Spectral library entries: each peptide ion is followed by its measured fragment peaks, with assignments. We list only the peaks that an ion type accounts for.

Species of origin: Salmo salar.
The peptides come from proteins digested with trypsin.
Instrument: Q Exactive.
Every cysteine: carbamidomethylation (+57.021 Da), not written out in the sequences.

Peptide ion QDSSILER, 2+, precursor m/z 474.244
175.119, 7891 y1 / 226.083, 2651 b2-18 / 304.162, 3093 y2 / 400.219, 1089 y3-17 /
417.246, 10000 y3 / 465.238, 6035 p-18^2+ / 530.330, 4011 y4 / 617.361, 3159 y5 /
704.395, 6177 y6 / 755.354, 298 b7-18 / 819.419, 2673 y7
Reliability: 99%

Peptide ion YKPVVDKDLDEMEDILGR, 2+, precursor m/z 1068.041
169.134, 3279 int(PV-28) / 175.119, 1021 y1 / 197.129, 5072 int(PV) / 232.141, 1306 y2 /
292.165, 1241 b2 / 296.197, 2313 int(PVV) / 325.224, 498 int(KPV) / 345.224, 1236 y3 /
411.224, 3993 int(PVVD) / 424.292, 424 int(KPVV) / 458.309, 4694 y4 / 471.261, 490 b4-17 /
488.288, 174 b4 / 539.321, 1630 int(PVVDK) / 570.329, 326 b5-17 / 573.337, 1926 y5 /
587.358, 158 b5 / 654.346, 1097 int(PVVDKD) / 702.379, 1466 b6 / 717.352, 902 b12^2+ /
774.863, 746 y13^2+ / 824.397, 1662 y14^2+ / 833.416, 2054 y7 / 873.935, 509 y15^2+ /
913.455, 1118 y16-18^2+ / 922.460, 10000 y16^2+ / 944.448, 832 y8-18 / 962.461, 4763 y8 /
986.505, 836 y17^2+ / 1059.034, 352 p-18^2+ / 1077.489, 3640 y9 / 1173.610, 356 b10 /
1190.571, 4363 y10 / 1305.601, 6112 y11 / 1433.700, 4072 b12 / 1530.714, 344 y13-18 /
1531.700, 423 y13-17 / 1548.723, 4752 y13 / 1647.797, 2653 y14 / 1746.875, 790 y15 /
1843.913, 2185 y16
Reliability: 99%

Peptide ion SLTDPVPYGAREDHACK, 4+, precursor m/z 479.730
169.133, 4656 int(PV-28) / 173.128, 10000 a2 / 189.087, 2479 int(TD-28) / 197.129, 2402 int(PV) /
201.123, 2751 b2 / 213.085, 383 int(DP) / 215.139, 1096 int(LT) / 217.081, 2009 int(TD) /
289.133, 467 y2-18 / 307.143, 2976 y2 / 312.156, 407 int(DPV) / 378.179, 577 y3 /
435.199, 1555 y11^3+ / 515.237, 1356 y4 / 522.236, 1262 y9^2+ / 643.785, 654 y11-17^2+ /
652.295, 9375 y11^2+ / 750.355, 1227 y13^2+ / 796.373, 1520 b15-18^2+
Reliability: 99%

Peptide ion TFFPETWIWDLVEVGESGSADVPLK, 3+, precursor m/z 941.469
159.091, 1005 imm W / 183.149, 1487 int(PL-28) / 201.123, 1219 int(DL-28) / 211.144, 1689 int(PL) /
221.128, 4182 a2 / 229.118, 1064 int(DL) / 249.123, 3696 b2 / 260.197, 1071 y2 /
302.114, 956 int(WD) / 310.139, 966 int(PET-18) / 328.149, 1059 int(PET) / 342.201, 400 int(LVE) /
357.249, 10000 y3 / 396.191, 576 b3 / 415.194, 641 int(IWD) / 456.316, 2937 y4 /
571.347, 994 y5 / 627.315, 479 int(PETWI) / 642.374, 455 y6 / 729.413, 515 y7 /
786.436, 1750 y8 / 813.390, 565 int(PETWIW) / 873.469, 2352 y9 / 909.414, 390 b7 /
1002.508, 607 y10 / 1003.518, 625 y10 13C / 1022.486, 1272 b8 / 1059.531, 4119 y11 /
1158.588, 523 y12 / 1269.618, 492 y13-18 / 1287.647, 1531 y13 / 1323.606, 522 b10
Reliability: 99%